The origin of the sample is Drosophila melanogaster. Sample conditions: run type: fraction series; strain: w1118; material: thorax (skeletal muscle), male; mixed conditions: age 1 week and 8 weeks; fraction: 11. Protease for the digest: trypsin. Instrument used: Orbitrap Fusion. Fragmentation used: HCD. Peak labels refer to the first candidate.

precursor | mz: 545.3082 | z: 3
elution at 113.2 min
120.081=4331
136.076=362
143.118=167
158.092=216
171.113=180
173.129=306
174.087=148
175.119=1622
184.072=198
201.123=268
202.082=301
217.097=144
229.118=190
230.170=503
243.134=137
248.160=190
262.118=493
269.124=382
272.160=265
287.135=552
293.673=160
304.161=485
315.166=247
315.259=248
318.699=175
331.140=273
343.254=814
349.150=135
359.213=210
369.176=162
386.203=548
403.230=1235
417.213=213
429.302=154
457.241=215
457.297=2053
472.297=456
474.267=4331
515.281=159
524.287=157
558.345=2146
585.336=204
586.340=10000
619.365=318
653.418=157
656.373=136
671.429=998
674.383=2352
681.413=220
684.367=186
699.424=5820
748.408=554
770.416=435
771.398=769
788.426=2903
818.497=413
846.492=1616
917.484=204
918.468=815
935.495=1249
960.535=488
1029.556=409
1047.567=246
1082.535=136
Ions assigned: b3 = 586.340; b4 = 699.424; immonium F = 120.081; y4 = 474.267; y7 = 788.426; y6 = 674.383; a3 = 558.345; b2 = 457.297; y1 = 175.119; b5 = 846.492; y8 = 935.495; y3 = 403.230; a4 = 671.429; y8-17 = 918.468; b1 = 343.254; y7-17 = 771.398; y2-17 = 287.135; y3-17 = 386.203; tag ion = 230.170; internal-FN = 262.118; b6 = 960.535; y2 = 304.161; y7-18 = 770.416; a5 = 818.497; b7-18 = 1029.556; internal-SL-28 = 173.129; internal-NS = 202.082; internal-FNS-18 = 331.140; internal-SL = 201.123; internal-SLA = 272.160; a1 = 315.259; internal-NSL = 315.166; b7 = 1047.567; b4-18 = 681.413; y1-17 = 158.092; y4-17 = 457.241; y8-18 = 917.484; internal-NS-18 = 184.072; internal-VE = 229.118; internal-AV = 171.113; internal-AV-28 = 143.118; a2 = 429.302; internal-NS-28 = 174.087; internal-EL = 243.134; y6-18 = 656.373; internal-FNS = 349.150
Proposed sequence: (tmt)-LNELFNSLAVER
How sure: 99%
Other contenders: none found
Mods: a TMT 6/10/11-plex tag on the N-terminus
Elemental formula: C70[13C]4H121N18[15N]O22
Calculated monoisotopic mass: 1632.9038 Da
Matched intensity: 92%
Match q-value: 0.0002
Order not fixed by the main ion series: none